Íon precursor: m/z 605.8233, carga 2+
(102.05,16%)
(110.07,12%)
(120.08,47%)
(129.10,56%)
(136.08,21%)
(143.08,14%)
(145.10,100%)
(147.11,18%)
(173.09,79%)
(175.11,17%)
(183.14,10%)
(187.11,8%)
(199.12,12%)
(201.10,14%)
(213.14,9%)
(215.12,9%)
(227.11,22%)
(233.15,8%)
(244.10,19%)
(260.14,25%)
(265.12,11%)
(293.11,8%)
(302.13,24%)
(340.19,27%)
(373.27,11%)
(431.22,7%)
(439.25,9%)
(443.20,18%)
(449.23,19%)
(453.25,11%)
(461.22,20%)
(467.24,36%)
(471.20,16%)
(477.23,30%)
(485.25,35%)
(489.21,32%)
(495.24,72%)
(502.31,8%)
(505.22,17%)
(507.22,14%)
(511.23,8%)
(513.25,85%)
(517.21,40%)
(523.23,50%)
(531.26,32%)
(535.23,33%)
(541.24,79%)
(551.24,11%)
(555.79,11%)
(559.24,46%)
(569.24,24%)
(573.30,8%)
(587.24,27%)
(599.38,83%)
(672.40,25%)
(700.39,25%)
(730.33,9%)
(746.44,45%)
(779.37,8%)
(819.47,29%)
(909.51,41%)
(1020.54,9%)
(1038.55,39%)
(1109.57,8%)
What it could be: not identified
Neutral mass: 1209.632 Da

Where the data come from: The digestion used trypsin.